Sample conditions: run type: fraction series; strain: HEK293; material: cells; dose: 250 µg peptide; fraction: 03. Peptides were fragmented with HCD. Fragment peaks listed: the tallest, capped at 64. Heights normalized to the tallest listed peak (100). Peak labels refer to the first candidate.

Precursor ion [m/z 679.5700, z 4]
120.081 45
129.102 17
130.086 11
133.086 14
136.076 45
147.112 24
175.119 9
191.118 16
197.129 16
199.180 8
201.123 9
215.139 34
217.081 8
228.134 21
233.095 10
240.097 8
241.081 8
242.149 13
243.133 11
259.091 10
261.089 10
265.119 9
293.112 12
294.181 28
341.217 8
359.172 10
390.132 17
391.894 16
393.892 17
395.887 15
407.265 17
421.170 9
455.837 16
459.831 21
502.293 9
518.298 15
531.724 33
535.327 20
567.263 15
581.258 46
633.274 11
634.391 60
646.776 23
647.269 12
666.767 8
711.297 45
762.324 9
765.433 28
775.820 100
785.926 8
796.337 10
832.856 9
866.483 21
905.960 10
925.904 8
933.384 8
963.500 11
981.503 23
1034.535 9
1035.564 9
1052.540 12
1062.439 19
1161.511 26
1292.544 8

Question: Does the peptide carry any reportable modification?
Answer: No modifications to list.

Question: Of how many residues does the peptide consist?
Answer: It has 22 residues.

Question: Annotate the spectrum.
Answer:
147.112  y1
294.181  y2
407.265  y3
535.327  y4
634.391  y5
765.433  y6
866.483  y7
981.503  y8
1052.540  y9
633.274  b5
796.337  b6
1062.439  b8
531.724  b8++
1161.511  b9
581.258  b9++
1292.544  b10
646.776  b10++
711.297  b11++
775.820  b12++
129.102  y1-H2O
130.086  y1-NH3
518.298  y4-NH3
963.500  y8-H2O
1034.535  y9-H2O
191.118  a2
215.139  internal EI-CO
217.081  internal DT
228.134  internal VQ
233.095  internal TM
241.081  internal EE-H2O
242.149  internal QI
243.133  internal EI
259.091  internal EE
261.089  internal ME
341.217  internal VQI
359.172  internal MVQ
390.132  internal MEE
120.081  imm F
136.076  imm Y

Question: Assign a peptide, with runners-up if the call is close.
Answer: AFNYHYHEVMEEIADTMVQIFK
Assignment confidence: very high, 99%

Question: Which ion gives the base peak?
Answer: The peak at m/z 775.820 is assigned to b12++, which represents the first 12 residues (AFNYHYHEVMEE), charge 2+.

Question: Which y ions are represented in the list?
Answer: y1, y2, y3, y4, y5, y6, y7, y8 and y9.